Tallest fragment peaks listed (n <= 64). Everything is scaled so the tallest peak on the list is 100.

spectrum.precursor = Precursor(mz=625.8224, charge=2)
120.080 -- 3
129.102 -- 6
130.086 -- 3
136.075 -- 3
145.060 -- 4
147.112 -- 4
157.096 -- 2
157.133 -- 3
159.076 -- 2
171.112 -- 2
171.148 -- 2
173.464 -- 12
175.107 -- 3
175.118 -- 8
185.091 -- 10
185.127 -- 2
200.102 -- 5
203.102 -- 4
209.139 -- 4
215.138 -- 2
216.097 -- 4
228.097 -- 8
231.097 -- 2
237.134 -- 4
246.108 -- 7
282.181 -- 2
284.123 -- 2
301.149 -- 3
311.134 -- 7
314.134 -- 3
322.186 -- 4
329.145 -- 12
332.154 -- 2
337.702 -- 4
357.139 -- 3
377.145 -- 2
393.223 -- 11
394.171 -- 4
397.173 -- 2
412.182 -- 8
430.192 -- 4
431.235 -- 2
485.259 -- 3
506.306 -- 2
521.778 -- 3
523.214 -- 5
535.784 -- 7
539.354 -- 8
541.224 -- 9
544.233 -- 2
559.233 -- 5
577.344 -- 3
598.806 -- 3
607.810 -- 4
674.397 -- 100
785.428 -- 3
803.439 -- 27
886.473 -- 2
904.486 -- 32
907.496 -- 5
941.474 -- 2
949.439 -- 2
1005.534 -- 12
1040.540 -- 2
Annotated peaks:
y6: 674.397
y8: 904.486
y7: 803.439
b4-H2O: 329.145
y9: 1005.534
y3: 393.223
TT-H2O internal: 185.091
y1: 175.118
b3-H2O: 228.097
b3: 246.108
b6-H2O: 559.233
b5-H2O: 430.192
y6++: 337.702
TT internal: 203.102
y2: 322.186
b2: 145.060
y5: 577.344
TT-CO internal: 175.107
y7-H2O: 785.428
imm. F: 120.080
AI-CO internal: 157.133
AI internal: 185.127
y4: 506.306
TE internal: 231.097
PAI internal: 282.181
y8-H2O: 886.473
GT internal: 159.076
Best candidate: SGTTTEPAIAFR, probability 75%; alternatively SGTTTEPALAFR, probability 25%
Leucine and isoleucine cannot be told apart here.
Observed mass: 1249.630 Da

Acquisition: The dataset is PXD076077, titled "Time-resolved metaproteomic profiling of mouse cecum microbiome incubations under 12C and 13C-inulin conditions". Proteins were digested with trypsin. Tandem mass spectra were obtained on Orbitrap Fusion by means of HCD fragmentation.